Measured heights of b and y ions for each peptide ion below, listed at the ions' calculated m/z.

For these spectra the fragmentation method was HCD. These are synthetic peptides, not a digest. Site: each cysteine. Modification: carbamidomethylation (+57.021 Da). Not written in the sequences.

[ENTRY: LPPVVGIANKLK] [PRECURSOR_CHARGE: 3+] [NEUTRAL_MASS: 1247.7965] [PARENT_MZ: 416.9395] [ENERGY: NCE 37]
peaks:
m/z 573.3719, Int. 1000 [y5]
m/z 842.5458, Int. 610 [y8]
m/z 743.4774, Int. 600 [y7]
m/z 502.3347, Int. 500 [y4]
m/z 211.1441, Int. 450 [b2]
m/z 260.1969, Int. 430 [y2]
m/z 147.1128, Int. 400 [y1]
m/z 563.3552, Int. 390 [b6]
m/z 388.2918, Int. 380 [y3]
m/z 407.2653, Int. 170 [b4]
m/z 308.1969, Int. 160 [b3]
m/z 941.6143, Int. 160 [y9]
m/z 519.8372, Int. 140 [y10++]
m/z 287.1896, Int. 130 [y5++]
m/z 686.4559, Int. 110 [y6]
m/z 568.3635, Int. 70 [y11++]
m/z 372.2423, Int. 60 [y7++]
m/z 421.7766, Int. 60 [y8++]
m/z 495.3108, Int. 40 [b10++]
m/z 1038.6670, Int. 40 [y10]
m/z 251.6710, Int. 30 [y4++]
m/z 343.7316, Int. 20 [y6++]
m/z 471.3108, Int. 20 [y9++]
m/z 506.3337, Int. 20 [b5]
m/z 676.4392, Int. 10 [b7]

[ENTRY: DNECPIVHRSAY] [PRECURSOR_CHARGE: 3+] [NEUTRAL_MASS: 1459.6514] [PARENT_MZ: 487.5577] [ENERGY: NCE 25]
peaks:
m/z 471.7614, Int. 1000 [y8++]
m/z 551.7767, Int. 380 [y9++]
m/z 616.2980, Int. 280 [y10++]
m/z 230.0771, Int. 180 [b2]
m/z 359.1198, Int. 130 [b3]
m/z 633.3104, Int. 130 [y5]
m/z 182.0812, Int. 120 [y1]
m/z 732.3787, Int. 110 [y6]
m/z 942.5156, Int. 70 [y8]
m/z 366.6930, Int. 40 [y6++]
m/z 423.2350, Int. 40 [y7++]
m/z 496.2514, Int. 30 [y4]
m/z 673.3195, Int. 30 [y11++]
m/z 317.1588, Int. 20 [y5++]
m/z 640.2960, Int. 20 [b11++]
m/z 845.4628, Int. 20 [y7]

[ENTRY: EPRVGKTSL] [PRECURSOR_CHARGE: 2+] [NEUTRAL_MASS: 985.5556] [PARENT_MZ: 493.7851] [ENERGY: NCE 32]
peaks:
m/z 429.2638, Int. 1000 [y8++]
m/z 219.1339, Int. 340 [y2]
m/z 667.3886, Int. 240 [b6]
m/z 428.2378, Int. 190 [b8++]
m/z 132.1019, Int. 120 [y1]
m/z 768.4363, Int. 80 [b7]
m/z 270.1505, Int. 70 [b5++]
m/z 384.7218, Int. 70 [b7++]
m/z 855.4683, Int. 40 [b8]
m/z 383.2037, Int. 30 [b3]
m/z 505.2980, Int. 30 [y5]
m/z 539.2936, Int. 30 [b5]
m/z 604.3665, Int. 20 [y6]
m/z 760.4676, Int. 20 [y7]
m/z 482.2722, Int. 10 [b4]
m/z 857.5203, Int. 10 [y8]

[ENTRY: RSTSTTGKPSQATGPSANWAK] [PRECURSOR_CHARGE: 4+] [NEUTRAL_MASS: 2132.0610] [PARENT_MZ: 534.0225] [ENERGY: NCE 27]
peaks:
m/z 387.2007, Int. 1000 [y7++]
m/z 773.3940, Int. 760 [y7]
m/z 601.8098, Int. 640 [b12++]
m/z 830.4155, Int. 620 [y8]
m/z 566.2913, Int. 500 [b11++]
m/z 676.3413, Int. 430 [y6]
m/z 415.7114, Int. 370 [y8++]
m/z 680.8444, Int. 320 [b14++]
m/z 652.3337, Int. 270 [b13++]
m/z 435.2249, Int. 190 [b13+++]
m/z 533.2678, Int. 180 [b5]
m/z 634.3155, Int. 180 [b6]
m/z 589.3093, Int. 170 [y5]
m/z 931.4632, Int. 120 [y9]
m/z 518.2722, Int. 100 [y4]
m/z 691.3369, Int. 100 [b7]
m/z 432.2201, Int. 90 [b4]
m/z 466.2352, Int. 80 [y9++]
m/z 147.1128, Int. 60 [y1]
m/z 502.2620, Int. 60 [b10++]
m/z 404.2292, Int. 50 [y3]
m/z 454.2320, Int. 50 [b14+++]
m/z 819.4319, Int. 50 [b8]
m/z 218.1499, Int. 40 [y2]
m/z 377.8633, Int. 40 [b11+++]
m/z 401.5423, Int. 40 [b12+++]
m/z 345.1881, Int. 30 [b3]
m/z 750.3837, Int. 30 [y15++]
m/z 800.9075, Int. 30 [y16++]
m/z 317.6614, Int. 20 [b6++]
m/z 657.8255, Int. 20 [y13++]
m/z 865.4268, Int. 20 [b18++]
m/z 1002.5003, Int. 20 [y10]
m/z 410.2196, Int. 10 [b8++]
m/z 539.2726, Int. 10 [b17+++]
m/z 1003.5167, Int. 10 [b10]

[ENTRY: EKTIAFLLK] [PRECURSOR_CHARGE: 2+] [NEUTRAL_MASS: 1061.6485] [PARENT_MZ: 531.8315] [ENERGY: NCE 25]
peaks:
m/z 805.5182, Int. 1000 [y7]
m/z 591.3865, Int. 526 [y5]
m/z 704.4705, Int. 305 [y6]
m/z 147.1128, Int. 274 [y1]
m/z 520.3494, Int. 253 [y4]
m/z 467.3102, Int. 242 [y8++]
m/z 260.1969, Int. 232 [y2]
m/z 258.1448, Int. 189 [b2]
m/z 373.2809, Int. 147 [y3]
m/z 359.1925, Int. 126 [b3]
m/z 803.4662, Int. 63 [b7]
m/z 916.5502, Int. 63 [b8]
m/z 472.2766, Int. 42 [b4]
m/z 543.3137, Int. 32 [b5]
m/z 690.3821, Int. 21 [b6]

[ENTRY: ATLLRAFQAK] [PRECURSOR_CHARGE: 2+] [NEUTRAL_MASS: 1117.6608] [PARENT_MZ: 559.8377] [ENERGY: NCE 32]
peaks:
m/z 901.5254, Int. 1000 [b8]
m/z 147.1128, Int. 730 [y1]
m/z 218.1499, Int. 730 [y2]
m/z 972.5625, Int. 660 [b9]
m/z 773.4669, Int. 560 [b7]
m/z 524.3191, Int. 410 [y9++]
m/z 946.5833, Int. 360 [y8]
m/z 173.0921, Int. 330 [b2]
m/z 833.4992, Int. 330 [y7]
m/z 473.7953, Int. 310 [y8++]
m/z 555.3613, Int. 220 [b5]
m/z 720.4152, Int. 200 [y6]
m/z 626.3984, Int. 150 [b6]
m/z 564.3140, Int. 140 [y5]
m/z 346.2085, Int. 110 [y3]
m/z 451.2664, Int. 100 [b8++]
m/z 493.2769, Int. 90 [y4]
m/z 286.1761, Int. 80 [b3]
m/z 417.2532, Int. 70 [y7++]
m/z 1047.6310, Int. 50 [y9]
m/z 387.2371, Int. 40 [b7++]
m/z 486.7849, Int. 40 [b9++]
m/z 399.2602, Int. 20 [b4]

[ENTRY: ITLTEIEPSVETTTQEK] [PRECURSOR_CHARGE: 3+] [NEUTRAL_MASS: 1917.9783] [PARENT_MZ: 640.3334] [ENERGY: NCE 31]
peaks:
m/z 215.1390, Int. 1000 [b2]
m/z 836.3996, Int. 410 [y7]
m/z 558.3134, Int. 340 [b5]
m/z 1119.5529, Int. 320 [y10]
m/z 147.1128, Int. 280 [y1]
m/z 707.3570, Int. 270 [y6]
m/z 560.2800, Int. 250 [y10++]
m/z 505.2617, Int. 220 [y4]
m/z 1022.5001, Int. 220 [y9]
m/z 935.4680, Int. 190 [y8]
m/z 606.3093, Int. 140 [y5]
m/z 429.2708, Int. 130 [b4]
m/z 276.1554, Int. 120 [y2]
m/z 1248.5955, Int. 100 [y11]

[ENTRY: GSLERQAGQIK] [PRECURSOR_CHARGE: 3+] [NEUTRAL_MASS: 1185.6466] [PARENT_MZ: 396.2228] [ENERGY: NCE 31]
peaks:
m/z 465.2618, Int. 1000 [y8++]
m/z 521.8038, Int. 690 [y9++]
m/z 147.1128, Int. 330 [y1]
m/z 400.7405, Int. 250 [y7++]
m/z 260.1969, Int. 190 [y2]
m/z 145.0608, Int. 160 [b2]
m/z 445.2769, Int. 160 [y4]
m/z 516.3140, Int. 110 [y5]
m/z 543.2885, Int. 30 [b5]
m/z 565.3198, Int. 30 [y10++]
m/z 644.3726, Int. 30 [y6]
m/z 800.4737, Int. 20 [y7]
m/z 799.4057, Int. 10 [b8]

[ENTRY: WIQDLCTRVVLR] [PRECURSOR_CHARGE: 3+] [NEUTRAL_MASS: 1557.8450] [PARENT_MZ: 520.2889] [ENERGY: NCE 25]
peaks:
m/z 630.3481, Int. 1000 [y10++]
m/z 686.8901, Int. 220 [y11++]
m/z 566.3188, Int. 170 [y9++]
m/z 300.1707, Int. 80 [b2]
m/z 508.8053, Int. 80 [y8++]
m/z 452.2633, Int. 40 [y7++]
m/z 428.2292, Int. 10 [b3]